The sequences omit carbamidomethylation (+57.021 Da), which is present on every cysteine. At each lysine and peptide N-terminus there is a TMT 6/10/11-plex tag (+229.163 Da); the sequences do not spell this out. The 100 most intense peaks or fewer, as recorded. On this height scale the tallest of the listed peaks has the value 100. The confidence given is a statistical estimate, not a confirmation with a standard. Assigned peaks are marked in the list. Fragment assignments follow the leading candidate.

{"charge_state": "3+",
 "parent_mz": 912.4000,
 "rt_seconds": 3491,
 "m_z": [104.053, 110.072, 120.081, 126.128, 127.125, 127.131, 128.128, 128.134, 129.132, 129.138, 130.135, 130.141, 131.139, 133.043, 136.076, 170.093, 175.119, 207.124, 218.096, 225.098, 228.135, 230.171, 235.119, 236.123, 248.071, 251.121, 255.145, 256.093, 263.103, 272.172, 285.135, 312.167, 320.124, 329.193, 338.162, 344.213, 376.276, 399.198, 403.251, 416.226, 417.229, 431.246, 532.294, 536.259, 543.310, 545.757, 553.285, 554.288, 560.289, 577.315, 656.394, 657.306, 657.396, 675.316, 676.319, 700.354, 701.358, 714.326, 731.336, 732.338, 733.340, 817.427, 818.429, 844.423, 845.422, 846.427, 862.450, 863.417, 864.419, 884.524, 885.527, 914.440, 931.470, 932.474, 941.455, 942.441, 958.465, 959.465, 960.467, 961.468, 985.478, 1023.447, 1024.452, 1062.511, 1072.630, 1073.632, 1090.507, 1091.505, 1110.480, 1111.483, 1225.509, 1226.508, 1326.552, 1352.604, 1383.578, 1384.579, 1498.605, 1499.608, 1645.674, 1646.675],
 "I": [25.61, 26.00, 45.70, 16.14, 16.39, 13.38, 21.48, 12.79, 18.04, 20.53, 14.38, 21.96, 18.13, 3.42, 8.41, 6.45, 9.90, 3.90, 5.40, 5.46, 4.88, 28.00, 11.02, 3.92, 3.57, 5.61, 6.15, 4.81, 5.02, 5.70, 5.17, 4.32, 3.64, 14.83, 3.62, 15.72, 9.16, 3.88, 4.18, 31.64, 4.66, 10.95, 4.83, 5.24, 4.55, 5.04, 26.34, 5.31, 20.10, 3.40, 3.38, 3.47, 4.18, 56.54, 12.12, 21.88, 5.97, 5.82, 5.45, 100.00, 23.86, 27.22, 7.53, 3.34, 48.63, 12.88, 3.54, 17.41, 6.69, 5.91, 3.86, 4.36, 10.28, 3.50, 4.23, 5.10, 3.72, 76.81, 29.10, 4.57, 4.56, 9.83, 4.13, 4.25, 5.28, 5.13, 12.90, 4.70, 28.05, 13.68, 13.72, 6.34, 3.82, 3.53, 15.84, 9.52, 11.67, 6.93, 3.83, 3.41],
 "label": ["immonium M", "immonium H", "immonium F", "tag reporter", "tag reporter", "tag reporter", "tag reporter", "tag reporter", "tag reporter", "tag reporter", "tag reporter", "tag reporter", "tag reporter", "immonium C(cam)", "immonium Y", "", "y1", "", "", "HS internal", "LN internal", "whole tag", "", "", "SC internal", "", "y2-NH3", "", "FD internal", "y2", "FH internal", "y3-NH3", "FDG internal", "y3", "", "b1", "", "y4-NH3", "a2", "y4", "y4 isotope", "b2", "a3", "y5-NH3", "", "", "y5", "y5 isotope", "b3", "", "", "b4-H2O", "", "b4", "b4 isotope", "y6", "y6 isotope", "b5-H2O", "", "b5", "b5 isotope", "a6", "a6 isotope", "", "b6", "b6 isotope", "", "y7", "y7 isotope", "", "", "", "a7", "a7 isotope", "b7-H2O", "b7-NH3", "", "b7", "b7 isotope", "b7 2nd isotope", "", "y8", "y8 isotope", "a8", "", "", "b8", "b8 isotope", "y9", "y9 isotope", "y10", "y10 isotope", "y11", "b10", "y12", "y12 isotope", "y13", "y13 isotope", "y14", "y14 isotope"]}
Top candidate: NSEDGLNMFDGTDSCYFHSGPR (firm, 99%)
Error: +7.0 ppm; Share of listed intensity explained: 91%; Neutral mass: 2734.178 Da

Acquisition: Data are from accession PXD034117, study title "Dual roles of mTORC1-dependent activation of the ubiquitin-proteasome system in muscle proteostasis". Sampled organism(s): Mus musculus. Experimental condition: material: skeletal muscle. For digestion, trypsin was used. The instrument used was Q Exactive HF.